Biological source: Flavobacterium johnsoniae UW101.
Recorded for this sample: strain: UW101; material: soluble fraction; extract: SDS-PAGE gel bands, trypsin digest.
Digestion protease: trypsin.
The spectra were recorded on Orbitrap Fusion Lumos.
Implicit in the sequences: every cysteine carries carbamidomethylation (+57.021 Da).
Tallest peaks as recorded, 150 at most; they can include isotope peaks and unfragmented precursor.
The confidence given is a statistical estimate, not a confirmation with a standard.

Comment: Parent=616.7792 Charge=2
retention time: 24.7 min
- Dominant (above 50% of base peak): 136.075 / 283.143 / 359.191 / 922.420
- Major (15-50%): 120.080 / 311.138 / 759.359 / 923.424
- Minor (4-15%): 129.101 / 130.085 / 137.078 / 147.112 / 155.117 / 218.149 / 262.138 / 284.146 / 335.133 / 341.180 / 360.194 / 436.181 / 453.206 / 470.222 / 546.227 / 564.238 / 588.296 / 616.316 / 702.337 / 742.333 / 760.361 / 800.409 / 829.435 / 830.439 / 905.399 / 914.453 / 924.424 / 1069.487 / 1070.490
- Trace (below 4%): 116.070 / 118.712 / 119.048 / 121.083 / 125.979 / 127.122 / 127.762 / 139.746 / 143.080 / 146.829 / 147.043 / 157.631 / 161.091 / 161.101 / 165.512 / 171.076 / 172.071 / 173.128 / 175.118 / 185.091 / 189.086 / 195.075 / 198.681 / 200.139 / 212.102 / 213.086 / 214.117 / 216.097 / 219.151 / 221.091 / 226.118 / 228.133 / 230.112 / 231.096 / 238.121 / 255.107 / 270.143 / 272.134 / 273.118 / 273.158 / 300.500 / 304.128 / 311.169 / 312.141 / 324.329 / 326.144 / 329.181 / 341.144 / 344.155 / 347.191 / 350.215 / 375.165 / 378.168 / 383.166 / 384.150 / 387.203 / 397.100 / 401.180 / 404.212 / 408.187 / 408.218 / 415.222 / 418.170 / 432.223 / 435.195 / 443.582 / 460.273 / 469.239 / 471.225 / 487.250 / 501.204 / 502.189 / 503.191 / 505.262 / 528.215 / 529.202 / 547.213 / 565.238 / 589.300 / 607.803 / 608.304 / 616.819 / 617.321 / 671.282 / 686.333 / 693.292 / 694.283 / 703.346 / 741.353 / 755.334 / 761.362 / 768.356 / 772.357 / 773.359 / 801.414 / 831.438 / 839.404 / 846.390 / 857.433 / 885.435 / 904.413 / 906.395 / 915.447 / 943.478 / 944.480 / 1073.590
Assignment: YFYGNTQPDK 99%
Molecular formula: C57H77N13O18
Theoretical neutral mass: 1231.5510 Da
Precursor mass error: -5.8 ppm
Backbone bonds with an ion: 9 of 9
Organism: Flavobacterium johnsoniae
Neutral mass: 1231.544 Da
Residues whose order the peaks leave open: none
Peak labels: 283.143 -> a(2)+ | 136.075 -> imm Y | 922.420 -> y(8)+ | 359.191 -> y(3)+ | 759.359 -> y(7)+ | 120.080 -> imm F | 923.424 -> y(8)+ isotope | 311.138 -> b(2)+ | 760.361 -> y(7)+ isotope | 284.146 -> a(2)+ isotope | 1069.487 -> y(9)+ | 470.222 -> y(4)-NH3+ | 147.112 -> y(1)+ | 129.101 -> y(1)-H2O+ | 360.194 -> y(3)+ isotope | 137.078 -> imm Y isotope | 262.138 -> y(2)+ | 905.399 -> y(8)-NH3+ | 588.296 -> y(5)+ | 924.424 -> y(8)+ 2nd isotope | 453.206 -> y(8)-NH3++ | 1070.490 -> y(9)+ isotope | 702.337 -> y(6)+ | 341.180 -> y(3)-H2O+ | 742.333 -> y(7)-NH3+ | 436.181 -> int(YGNT) | 335.133 -> int(YGN) | 130.085 -> y(1)-NH3+ | 469.239 -> y(4)-H2O+ | 221.091 -> int(YG) | 213.086 -> int(PD) | 312.141 -> b(2)+ isotope | 255.107 -> int(GNT-H2O) | 904.413 -> y(8)-H2O+ | 341.144 -> int(QPD) | 212.102 -> int(TQ-H2O) | 230.112 -> int(TQ) | 121.083 -> imm F isotope | 703.346 -> y(6)+ isotope | 273.118 -> int(GNT) | 906.395 -> y(8)-NH3+ isotope | 589.300 -> y(5)+ isotope | 761.362 -> y(7)+ 2nd isotope | 741.353 -> y(7)-H2O+ | 487.250 -> y(4)+ | 216.097 -> int(NT) | 471.225 -> y(4)-NH3+ isotope | 226.118 -> int(QP) | 326.144 -> int(NTQ-H2O) | 172.071 -> int(GN) | 344.155 -> int(NTQ) | 185.091 -> int(PD-CO)